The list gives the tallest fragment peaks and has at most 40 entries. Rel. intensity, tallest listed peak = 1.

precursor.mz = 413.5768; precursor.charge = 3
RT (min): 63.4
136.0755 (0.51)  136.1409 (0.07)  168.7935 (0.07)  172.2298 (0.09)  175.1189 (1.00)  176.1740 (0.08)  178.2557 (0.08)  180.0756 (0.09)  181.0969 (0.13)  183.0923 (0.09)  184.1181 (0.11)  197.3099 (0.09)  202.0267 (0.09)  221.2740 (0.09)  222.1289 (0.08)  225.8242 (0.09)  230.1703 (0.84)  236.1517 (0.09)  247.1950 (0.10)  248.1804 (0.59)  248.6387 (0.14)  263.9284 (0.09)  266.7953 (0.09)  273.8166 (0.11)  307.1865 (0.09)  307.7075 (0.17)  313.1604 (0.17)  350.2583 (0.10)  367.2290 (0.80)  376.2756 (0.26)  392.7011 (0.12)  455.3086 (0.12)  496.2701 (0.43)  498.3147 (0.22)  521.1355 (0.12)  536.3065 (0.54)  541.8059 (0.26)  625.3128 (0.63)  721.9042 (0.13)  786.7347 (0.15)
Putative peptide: (+229.16)-HEEVIARR
ID confidence: leaning
Competing matches: n/a
Observed mass: 1237.709 Da
Assigned peaks: 175.1189 y1+ | 184.1181 b1++ | 230.1703 tag ion | 248.6387 b2++ | 307.7075 y5++ | 313.1604 b3++ | 367.2290 b1+ | 496.2701 b2+ | 498.3147 y4-NH3+ | 625.3128 b3+

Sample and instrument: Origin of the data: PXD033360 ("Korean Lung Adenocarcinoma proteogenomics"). The sample was prepared from Homo sapiens. Proteolysis was carried out with trypsin. Instrument used: Q Exactive. Fragmentation used: HCD.